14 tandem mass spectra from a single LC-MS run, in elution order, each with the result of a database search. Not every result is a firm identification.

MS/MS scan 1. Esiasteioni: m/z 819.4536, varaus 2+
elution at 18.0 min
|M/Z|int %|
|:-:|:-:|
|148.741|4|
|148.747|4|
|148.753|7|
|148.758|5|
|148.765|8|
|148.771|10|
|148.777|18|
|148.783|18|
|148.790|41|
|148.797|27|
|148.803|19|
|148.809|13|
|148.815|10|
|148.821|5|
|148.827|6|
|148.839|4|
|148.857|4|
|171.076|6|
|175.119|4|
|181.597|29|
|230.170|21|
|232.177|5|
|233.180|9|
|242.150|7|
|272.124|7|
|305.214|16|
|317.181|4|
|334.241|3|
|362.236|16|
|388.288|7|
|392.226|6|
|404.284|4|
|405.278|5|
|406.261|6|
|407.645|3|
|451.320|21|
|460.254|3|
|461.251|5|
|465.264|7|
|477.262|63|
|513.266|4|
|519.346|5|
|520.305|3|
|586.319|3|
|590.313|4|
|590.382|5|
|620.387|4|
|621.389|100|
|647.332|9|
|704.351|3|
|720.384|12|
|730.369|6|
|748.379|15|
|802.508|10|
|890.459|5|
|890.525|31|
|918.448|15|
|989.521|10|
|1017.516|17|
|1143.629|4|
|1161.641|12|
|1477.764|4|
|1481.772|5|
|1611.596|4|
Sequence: [TMTpro]-GDP[Oxidation]GTP[Oxidation]GVP[Oxidation]GK[TMTpro]
ID confidence: 75%
Matched peaks:
171.076 → int. P[Oxidation]G
272.124 → int. P[Oxidation]GT
305.214 → whole tag
334.241 → a1
362.236 → b1
451.320 → y1
477.262 → b2
590.313 → b3
621.389 → y3
647.332 → b4
720.384 → a5
730.369 → b5-H2O
748.379 → b5
890.459 → a7
890.525 → y6
918.448 → b7
989.521 → a8
1017.516 → b8
1143.629 → y9-H2O
1161.641 → y9

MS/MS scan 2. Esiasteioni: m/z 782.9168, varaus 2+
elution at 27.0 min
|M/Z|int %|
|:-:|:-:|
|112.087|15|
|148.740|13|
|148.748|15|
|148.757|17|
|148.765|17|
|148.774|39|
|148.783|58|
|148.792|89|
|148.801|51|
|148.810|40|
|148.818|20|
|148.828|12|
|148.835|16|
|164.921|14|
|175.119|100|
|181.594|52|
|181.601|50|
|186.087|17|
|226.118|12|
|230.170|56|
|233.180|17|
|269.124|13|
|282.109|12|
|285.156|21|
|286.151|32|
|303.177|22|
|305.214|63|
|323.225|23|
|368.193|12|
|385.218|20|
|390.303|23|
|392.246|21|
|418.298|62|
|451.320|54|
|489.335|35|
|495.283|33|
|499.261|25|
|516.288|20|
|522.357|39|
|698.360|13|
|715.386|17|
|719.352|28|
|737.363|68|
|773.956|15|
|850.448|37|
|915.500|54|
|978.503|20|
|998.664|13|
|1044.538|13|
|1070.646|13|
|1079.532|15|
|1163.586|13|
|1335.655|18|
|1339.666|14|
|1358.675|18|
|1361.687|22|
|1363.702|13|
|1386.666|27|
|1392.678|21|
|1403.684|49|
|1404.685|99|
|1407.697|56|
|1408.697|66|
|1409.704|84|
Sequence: [TMTpro]-ST[Formyl]ESLQANVQR
ID confidence: 85%
Chemical formula: C58[13C]7H110N18[15N]2O24
Theoretical neutral mass: 1563.8177 Da
Stretches of unproven order: none
Matched peaks:
112.087 → R-NH3 immonium
175.119 → y1
285.156 → int. ANV
286.151 → y2-NH3
303.177 → y2
305.214 → whole tag
385.218 → y3-NH3
392.246 → b1
499.261 → y4-NH3
516.288 → y4
698.360 → y6-NH3
715.386 → y6
719.352 → b4-H2O
737.363 → b4
850.448 → b5
915.500 → y8
978.503 → b6
1044.538 → y9
1163.586 → b8

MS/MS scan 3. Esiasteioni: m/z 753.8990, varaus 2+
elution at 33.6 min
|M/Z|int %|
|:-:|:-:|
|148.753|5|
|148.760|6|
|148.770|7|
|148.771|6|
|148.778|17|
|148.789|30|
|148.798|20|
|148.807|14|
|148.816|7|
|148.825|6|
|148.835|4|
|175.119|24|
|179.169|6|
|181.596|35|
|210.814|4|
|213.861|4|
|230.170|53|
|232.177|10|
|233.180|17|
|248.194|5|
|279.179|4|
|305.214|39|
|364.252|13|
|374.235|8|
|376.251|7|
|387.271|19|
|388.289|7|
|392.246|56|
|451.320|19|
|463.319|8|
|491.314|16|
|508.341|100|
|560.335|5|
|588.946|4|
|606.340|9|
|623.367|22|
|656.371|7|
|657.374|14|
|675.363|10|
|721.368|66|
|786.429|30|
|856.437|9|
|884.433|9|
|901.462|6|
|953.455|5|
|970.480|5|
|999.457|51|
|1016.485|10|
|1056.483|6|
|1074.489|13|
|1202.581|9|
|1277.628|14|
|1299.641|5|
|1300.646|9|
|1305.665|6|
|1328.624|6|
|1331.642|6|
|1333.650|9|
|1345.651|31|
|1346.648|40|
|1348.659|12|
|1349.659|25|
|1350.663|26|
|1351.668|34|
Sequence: [TMTpro]-SVS[Formyl]DYDGK[TMTpro]
ID confidence: 90%
Chemical formula: C53[13C]14H105N11[15N]4O23
Theoretical neutral mass: 1505.7859 Da
Stretches of unproven order: none
Matched peaks:
305.214 → whole tag
364.252 → a1
392.246 → b1
451.320 → y1
463.319 → a2
491.314 → b2
508.341 → y2
606.340 → b3
623.367 → y3
721.368 → b4
786.429 → y4
856.437 → a5
884.433 → b5
901.462 → y5
999.457 → b6
1016.485 → y6
1056.483 → b7

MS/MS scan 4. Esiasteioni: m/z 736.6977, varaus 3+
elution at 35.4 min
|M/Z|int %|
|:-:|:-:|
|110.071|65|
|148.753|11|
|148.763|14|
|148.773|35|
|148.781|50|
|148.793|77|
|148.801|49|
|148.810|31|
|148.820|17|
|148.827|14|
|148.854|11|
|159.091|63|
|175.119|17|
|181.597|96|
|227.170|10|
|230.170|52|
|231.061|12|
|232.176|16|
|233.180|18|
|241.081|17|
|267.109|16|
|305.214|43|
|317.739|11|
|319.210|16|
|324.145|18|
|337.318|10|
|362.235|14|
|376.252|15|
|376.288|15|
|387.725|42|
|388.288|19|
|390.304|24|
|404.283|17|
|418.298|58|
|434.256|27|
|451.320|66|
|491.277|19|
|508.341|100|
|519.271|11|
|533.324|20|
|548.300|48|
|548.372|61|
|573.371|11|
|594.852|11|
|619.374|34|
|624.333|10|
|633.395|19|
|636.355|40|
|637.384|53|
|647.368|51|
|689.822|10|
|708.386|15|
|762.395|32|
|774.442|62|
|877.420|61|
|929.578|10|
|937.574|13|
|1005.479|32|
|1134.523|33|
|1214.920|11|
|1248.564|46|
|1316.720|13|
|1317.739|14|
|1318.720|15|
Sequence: [TMTpro]-S[Formyl]AGVDDQENWHEGK[TMTpro]
ID confidence: 85%
Chemical formula: C82[13C]14H144N22[15N]4O33
Theoretical neutral mass: 2207.0740 Da
Stretches of unproven order: S1-A2
Matched peaks:
110.071 → H immonium
159.091 → W immonium
231.061 → int. DD
267.109 → int. HE
305.214 → whole tag
324.145 → int. WH
387.725 → y4++
451.320 → y1
491.277 → b2
508.341 → y2
548.300 → b3
619.374 → y3-H2O
637.384 → y3
647.368 → b4
762.395 → b5
774.442 → y4
877.420 → b6
1005.479 → b7
1134.523 → b8
1248.564 → b9

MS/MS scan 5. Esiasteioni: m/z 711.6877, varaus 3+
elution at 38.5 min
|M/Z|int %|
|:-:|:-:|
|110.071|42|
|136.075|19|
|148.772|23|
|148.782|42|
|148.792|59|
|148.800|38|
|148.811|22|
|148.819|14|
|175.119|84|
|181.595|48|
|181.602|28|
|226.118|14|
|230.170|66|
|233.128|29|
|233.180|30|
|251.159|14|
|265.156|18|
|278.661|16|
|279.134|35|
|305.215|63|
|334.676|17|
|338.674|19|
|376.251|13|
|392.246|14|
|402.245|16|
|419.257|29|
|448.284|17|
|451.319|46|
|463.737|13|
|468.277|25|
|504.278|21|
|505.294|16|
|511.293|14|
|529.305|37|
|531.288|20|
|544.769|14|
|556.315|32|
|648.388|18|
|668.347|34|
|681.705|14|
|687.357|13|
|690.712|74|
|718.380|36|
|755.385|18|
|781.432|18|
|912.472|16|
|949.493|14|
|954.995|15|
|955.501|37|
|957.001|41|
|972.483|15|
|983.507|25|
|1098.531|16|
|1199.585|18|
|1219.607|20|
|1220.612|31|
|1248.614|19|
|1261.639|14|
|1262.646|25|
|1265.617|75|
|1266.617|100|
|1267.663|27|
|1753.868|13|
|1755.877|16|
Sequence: [TMTpro]-NHMPYTNAMVHEVQR via the M+2 peak
ID confidence: 98%
Chemical formula: C85[13C]7H144N26[15N]2O26S2
Theoretical neutral mass: 2130.0424 Da
Stretches of unproven order: P4-V10, V13-Q14
Matched peaks:
110.071 → H immonium
136.075 → Y immonium
175.119 → y1
278.661 → b2++
305.215 → whole tag
334.676 → y5++
402.245 → y3
419.257 → b1
531.288 → y4
556.315 → b2
668.347 → y5
687.357 → b3

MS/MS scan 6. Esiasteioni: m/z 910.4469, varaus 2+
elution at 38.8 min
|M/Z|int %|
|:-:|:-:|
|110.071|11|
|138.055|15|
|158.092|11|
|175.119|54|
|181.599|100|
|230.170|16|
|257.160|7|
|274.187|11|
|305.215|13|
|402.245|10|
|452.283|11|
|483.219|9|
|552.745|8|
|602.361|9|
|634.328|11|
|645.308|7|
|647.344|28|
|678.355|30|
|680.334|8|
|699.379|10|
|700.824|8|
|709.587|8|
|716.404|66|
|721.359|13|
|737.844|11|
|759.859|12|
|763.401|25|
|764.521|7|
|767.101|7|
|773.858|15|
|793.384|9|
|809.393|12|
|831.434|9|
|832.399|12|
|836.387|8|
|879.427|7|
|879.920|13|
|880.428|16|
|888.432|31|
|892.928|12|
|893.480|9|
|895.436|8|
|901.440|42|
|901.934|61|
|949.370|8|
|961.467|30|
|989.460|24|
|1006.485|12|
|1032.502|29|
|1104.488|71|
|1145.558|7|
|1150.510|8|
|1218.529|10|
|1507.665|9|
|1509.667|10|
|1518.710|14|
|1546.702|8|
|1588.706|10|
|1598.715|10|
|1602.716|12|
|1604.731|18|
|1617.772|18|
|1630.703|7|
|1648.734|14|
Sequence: [TMTpro]-FNSANEDNVTQVR with a sodium ion in place of a proton (+21.982 Da) (unlocalised)
ID confidence: 90%
Matched peaks:
158.092 → y1-NH3
175.119 → y1
257.160 → y2-NH3
274.187 → y2
305.215 → whole tag
402.245 → y3
452.283 → b1
483.219 → y8-NH3++
602.361 → y5
699.379 → y6-NH3
716.404 → y6
831.434 → y7
901.440 → precursor-H2O++
901.934 → precursor-NH3++
961.467 → a6
989.460 → b6
1104.488 → b7
1150.510 → y10-NH3
1218.529 → b8
1518.710 → a11
1546.702 → b11

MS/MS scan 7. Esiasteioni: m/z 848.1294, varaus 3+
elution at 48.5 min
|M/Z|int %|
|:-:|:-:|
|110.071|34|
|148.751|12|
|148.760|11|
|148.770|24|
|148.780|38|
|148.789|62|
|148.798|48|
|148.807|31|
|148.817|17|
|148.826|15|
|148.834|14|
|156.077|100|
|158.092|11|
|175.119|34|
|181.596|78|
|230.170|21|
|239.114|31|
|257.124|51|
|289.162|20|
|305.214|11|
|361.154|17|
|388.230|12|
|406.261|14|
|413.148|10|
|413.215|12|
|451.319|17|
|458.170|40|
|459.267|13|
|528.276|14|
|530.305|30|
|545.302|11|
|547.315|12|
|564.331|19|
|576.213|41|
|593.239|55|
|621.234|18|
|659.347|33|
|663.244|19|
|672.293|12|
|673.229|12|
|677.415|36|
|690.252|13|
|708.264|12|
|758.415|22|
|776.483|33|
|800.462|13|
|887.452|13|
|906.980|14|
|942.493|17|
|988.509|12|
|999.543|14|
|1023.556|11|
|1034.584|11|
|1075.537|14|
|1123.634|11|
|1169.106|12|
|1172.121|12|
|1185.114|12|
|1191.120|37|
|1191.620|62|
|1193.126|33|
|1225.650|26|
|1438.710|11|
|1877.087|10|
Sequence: [TMTpro]-NQLGASTPSRPQAEAALPTTAR via the M+1 peak
ID confidence: 90%
Chemical formula: C101[13C]7H182N32[15N]2O36
Theoretical neutral mass: 2540.3632 Da
Stretches of unproven order: N1-Q2, L3-R10, P11-E14, P18-A21
Matched peaks:
158.092 → y1-NH3
175.119 → y1
305.214 → whole tag
528.276 → y5-NH3
545.302 → y5
547.315 → b2
800.462 → y8
906.980 → b15++
942.493 → b16++
1225.650 → y12

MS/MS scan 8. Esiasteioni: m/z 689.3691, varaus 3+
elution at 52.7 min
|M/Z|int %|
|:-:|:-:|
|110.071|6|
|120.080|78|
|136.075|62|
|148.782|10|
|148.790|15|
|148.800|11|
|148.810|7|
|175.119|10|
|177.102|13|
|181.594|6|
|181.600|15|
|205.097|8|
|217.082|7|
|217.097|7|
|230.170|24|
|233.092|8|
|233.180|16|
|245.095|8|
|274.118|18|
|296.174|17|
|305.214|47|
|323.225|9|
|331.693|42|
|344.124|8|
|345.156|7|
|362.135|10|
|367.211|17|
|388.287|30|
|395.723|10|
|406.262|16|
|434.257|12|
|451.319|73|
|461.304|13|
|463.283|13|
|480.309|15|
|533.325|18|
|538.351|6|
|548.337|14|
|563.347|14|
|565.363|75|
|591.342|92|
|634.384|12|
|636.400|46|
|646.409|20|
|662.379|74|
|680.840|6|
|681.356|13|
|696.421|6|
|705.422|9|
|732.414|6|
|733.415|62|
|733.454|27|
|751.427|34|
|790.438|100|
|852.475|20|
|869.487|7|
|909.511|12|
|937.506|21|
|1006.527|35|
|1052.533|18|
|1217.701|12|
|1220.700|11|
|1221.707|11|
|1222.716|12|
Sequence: [TMTpro]-TGQAPGFSYTDANK[TMTpro] via the M+1 peak
ID confidence: 99%
Chemical formula: C79[13C]14H143N19[15N]4O29
Theoretical neutral mass: 2064.0773 Da
Stretches of unproven order: P5-Y9
Matched peaks:
120.080 → F immonium
136.075 → Y immonium
177.102 → int. GF-CO
205.097 → int. GF
217.082 → int. TD
305.214 → whole tag
367.211 → y4-H2O++
406.262 → b1
451.319 → y1
463.283 → b2
548.337 → y2-NH3
563.347 → a3
565.363 → y2
591.342 → b3
634.384 → a4
636.400 → y3
662.379 → b4
733.415 → y4-H2O
751.427 → y4
852.475 → y5

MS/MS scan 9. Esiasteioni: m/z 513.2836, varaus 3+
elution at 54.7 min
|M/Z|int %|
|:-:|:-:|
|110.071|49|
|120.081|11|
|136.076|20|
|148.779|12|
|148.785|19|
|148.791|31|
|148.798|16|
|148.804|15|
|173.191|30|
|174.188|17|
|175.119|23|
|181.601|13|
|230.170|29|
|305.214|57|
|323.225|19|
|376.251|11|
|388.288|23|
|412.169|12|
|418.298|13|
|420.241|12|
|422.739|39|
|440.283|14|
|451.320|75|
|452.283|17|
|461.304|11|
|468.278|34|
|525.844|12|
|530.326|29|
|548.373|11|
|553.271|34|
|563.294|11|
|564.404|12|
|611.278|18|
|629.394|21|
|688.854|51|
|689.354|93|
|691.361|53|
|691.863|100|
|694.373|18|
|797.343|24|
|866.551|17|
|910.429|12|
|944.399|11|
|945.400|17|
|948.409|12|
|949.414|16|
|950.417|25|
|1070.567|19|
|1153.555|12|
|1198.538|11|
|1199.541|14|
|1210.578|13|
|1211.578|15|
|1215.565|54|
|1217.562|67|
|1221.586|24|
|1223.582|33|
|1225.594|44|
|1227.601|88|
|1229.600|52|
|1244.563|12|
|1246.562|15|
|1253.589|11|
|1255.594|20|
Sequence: none found

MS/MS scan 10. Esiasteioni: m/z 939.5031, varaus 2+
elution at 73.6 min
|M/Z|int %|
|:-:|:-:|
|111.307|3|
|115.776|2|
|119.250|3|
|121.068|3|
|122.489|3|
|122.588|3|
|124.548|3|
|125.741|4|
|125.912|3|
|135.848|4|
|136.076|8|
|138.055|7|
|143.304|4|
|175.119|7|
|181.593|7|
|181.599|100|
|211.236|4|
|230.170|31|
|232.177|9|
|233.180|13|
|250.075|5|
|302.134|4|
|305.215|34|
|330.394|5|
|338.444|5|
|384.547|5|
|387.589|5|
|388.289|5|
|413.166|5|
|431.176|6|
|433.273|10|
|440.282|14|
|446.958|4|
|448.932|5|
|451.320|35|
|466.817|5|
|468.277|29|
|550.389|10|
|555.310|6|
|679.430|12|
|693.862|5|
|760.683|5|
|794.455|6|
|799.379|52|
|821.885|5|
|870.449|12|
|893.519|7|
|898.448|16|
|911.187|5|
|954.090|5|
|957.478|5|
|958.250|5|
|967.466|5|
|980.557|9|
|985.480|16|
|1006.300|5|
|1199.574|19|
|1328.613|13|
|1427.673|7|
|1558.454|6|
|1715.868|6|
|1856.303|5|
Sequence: [TMTpro]-YST[Formyl]DVSVDEVK[TMTpro]
ID confidence: 85%
Chemical formula: C70[13C]14H134N14[15N]4O29
Theoretical neutral mass: 1876.9915 Da
Stretches of unproven order: T3-D4
Matched peaks:
136.076 → Y immonium
302.134 → int. DVS
305.215 → whole tag
431.176 → int. ST[Formyl]DV
440.282 → a1
451.320 → y1
468.277 → b1
550.389 → y2
555.310 → b2
679.430 → y3
794.455 → y4
799.379 → b4
870.449 → a5
893.519 → y5
898.448 → b5
957.478 → a6
967.466 → b6-H2O
980.557 → y6
985.480 → b6
1199.574 → b8
1328.613 → b9
1427.673 → b10

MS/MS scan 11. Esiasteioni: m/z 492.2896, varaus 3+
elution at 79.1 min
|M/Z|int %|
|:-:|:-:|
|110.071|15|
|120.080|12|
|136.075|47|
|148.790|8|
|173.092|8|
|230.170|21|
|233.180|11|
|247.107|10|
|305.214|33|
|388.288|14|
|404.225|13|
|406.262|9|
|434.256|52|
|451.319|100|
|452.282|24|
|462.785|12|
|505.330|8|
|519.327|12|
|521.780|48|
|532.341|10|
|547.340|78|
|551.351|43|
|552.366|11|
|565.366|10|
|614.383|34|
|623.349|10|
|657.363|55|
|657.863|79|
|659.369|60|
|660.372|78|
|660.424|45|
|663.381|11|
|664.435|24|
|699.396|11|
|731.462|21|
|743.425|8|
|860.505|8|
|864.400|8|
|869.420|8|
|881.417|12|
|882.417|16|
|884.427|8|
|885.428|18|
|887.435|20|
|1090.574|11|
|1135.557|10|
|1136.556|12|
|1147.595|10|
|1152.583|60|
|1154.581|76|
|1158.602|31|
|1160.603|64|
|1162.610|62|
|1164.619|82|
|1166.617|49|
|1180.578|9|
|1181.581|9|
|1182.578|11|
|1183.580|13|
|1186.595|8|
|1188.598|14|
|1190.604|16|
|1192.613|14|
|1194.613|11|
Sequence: [TMTpro]-GGIMLPEK[TMTpro], carrying a sodium ion in place of a proton (+21.982 Da) at an undetermined site
ID confidence: 25%
Other candidates: [TMTpro]-ELPESYK[TMTpro] via the M+1 peak (confidence 5%)
Another sequence also explains some of the peaks.
Matched peaks under the best match:
305.214 → whole tag
451.319 → y1
532.341 → b3
663.381 → b4
699.396 → y3

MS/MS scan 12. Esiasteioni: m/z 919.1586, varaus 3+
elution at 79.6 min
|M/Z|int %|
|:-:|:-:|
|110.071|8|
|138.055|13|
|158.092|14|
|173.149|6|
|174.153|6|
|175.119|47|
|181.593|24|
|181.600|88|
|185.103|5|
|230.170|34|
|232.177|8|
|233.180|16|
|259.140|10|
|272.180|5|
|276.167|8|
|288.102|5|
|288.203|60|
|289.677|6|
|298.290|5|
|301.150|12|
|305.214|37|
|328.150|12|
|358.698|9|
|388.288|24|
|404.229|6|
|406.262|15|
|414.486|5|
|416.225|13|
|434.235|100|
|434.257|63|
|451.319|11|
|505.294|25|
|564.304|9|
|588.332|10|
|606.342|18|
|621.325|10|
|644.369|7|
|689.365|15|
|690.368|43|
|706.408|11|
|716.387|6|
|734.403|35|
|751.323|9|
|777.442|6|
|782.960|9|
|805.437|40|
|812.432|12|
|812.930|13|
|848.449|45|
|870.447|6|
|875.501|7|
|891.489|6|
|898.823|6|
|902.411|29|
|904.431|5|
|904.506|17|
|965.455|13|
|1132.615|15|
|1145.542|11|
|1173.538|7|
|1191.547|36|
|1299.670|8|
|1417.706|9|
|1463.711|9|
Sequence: [TMTpro]-EATQAVLDK[TMTpro]PETLS[Formyl]SDASTR
ID confidence: 45%
Other candidates: [TMTpro]-EATQAVLDK[TMTpro]PETLSS[Formyl]DASTR (confidence 45%)
The doubt is over which residue is modified.
Matched peaks under the best match:
158.092 → y1-NH3
175.119 → y1
259.140 → y2-NH3
276.167 → y2
301.150 → int. ATQ
305.214 → whole tag
328.150 → int. PET
406.262 → a1
416.225 → y4-H2O
434.235 → y4
434.257 → b1
505.294 → b2
588.332 → b3-H2O
606.342 → b3
706.408 → a4
716.387 → b4-H2O
734.403 → b4
751.323 → y7
777.442 → a5
782.960 → b9++
805.437 → b5
812.432 → y12++
812.930 → y12++ 13C
904.506 → b6
965.455 → y9
1132.615 → b8
1173.538 → y11-H2O
1191.547 → y11

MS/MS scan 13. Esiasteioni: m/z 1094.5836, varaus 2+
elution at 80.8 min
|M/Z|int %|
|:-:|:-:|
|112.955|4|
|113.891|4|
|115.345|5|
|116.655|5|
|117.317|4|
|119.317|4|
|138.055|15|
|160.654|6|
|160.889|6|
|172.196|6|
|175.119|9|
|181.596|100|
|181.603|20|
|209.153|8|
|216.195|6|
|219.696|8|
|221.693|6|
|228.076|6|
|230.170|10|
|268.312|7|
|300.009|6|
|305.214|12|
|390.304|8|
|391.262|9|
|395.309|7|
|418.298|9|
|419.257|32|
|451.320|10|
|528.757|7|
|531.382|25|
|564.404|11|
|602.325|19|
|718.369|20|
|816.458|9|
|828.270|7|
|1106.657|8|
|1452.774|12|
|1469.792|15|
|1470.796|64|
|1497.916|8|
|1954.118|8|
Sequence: [TMTpro]-NPSDPSVAGLETIPTATGR via the M+1 peak
ID confidence: 90%
Chemical formula: C87[13C]7H156N24[15N]2O33
Theoretical neutral mass: 2186.1504 Da
Stretches of unproven order: P2-D4, P5-E11, T12-I13, P14-G18
Matched peaks:
175.119 → y1
305.214 → whole tag
391.262 → a1
419.257 → b1
602.325 → y6
718.369 → b4
816.458 → y8
1452.774 → y15-NH3
1469.792 → y15
1470.796 → y15 13C

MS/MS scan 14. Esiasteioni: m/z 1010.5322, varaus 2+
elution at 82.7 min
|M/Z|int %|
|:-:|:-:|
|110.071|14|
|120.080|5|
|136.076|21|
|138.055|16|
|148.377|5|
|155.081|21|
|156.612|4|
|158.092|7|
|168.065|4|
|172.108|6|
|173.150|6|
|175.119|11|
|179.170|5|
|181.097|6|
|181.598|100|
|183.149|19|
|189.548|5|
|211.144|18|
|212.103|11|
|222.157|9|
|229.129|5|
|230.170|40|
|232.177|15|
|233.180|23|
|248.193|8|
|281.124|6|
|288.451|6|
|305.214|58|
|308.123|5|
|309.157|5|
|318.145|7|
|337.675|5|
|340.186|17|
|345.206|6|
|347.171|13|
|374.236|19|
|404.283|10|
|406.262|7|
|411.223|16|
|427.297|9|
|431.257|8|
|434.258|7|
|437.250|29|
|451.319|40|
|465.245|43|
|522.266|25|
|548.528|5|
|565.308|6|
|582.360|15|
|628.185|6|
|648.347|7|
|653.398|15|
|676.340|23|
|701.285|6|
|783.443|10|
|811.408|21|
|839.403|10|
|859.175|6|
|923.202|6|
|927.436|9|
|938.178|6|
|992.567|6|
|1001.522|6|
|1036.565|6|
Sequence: [TMTpro]-C[Carbamidomethyl]GPGYSTPLEAMK[TMTpro] via the M+1 peak
ID confidence: 99%
Chemical formula: C76[13C]14H145N17[15N]4O26S2
Theoretical neutral mass: 2018.0462 Da
Stretches of unproven order: P3-G4, S6-T7, P8-E10
Matched peaks:
136.076 → Y immonium
212.103 → int. GPG
305.214 → whole tag
308.123 → int. GYS
318.145 → int. PGY
340.186 → int. PLE
411.223 → int. PLEA
437.250 → a1
451.319 → y1
465.245 → b1
522.266 → b2
582.360 → y2
648.347 → a4
653.398 → y3
676.340 → b4
811.408 → a5
839.403 → b5
992.567 → y6
1001.522 → precursor-NH3++

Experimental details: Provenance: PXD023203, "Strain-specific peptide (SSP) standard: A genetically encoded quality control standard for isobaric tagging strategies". The sample comes from Mus musculus. The peptides come from proteins digested with trypsin. Spectra from Orbitrap Eclipse, fragmentation method HCD.